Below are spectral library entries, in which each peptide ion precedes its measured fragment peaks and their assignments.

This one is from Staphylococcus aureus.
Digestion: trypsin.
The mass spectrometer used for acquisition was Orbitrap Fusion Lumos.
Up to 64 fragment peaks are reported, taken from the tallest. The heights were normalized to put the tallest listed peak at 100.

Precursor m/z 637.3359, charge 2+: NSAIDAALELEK
115.050 2
129.066 2
129.102 2 y1-H2O
147.113 4 y1
157.061 6
157.134 4 int AI-CO
159.076 2 int SA
174.087 16 a2
184.072 5 b2-H2O
185.056 3 b2-NH3
185.129 2 int AI
196.072 2
202.082 42 b2
227.114 4
228.098 2
229.119 2 int ID
237.098 2
238.083 3
243.134 4 int LE
245.125 5 a3
255.109 12 b3-H2O
256.093 8 b3-NH3
258.109 6 int DAA
258.145 3 y2-H2O
261.155 1
273.120 40 b3
276.155 5 y2
300.156 3 int AID
314.172 3 int ALE
341.182 2
343.197 2
356.218 2 int LEL
369.181 1 b4-NH3
371.193 10 int AIDA
385.209 3 int AALE
386.206 2 b4
389.240 17 y3
442.230 3
472.242 2
482.226 2
484.276 2
498.294 2
500.238 14
518.283 17 y4
555.314 2
571.271 2
585.323 2
613.320 12
631.366 19 y5
684.357 5
702.403 21 y6
726.404 2
742.365 3
773.441 30 y7
870.461 4 y8-H2O
871.448 2 y8-NH3
888.467 100 y8
898.442 2
983.545 2 y9-H2O
986.444 1
1001.550 67 y9
1072.588 39 y10
1159.617 4 y11
1169.602 9
Posterior probability: 0.99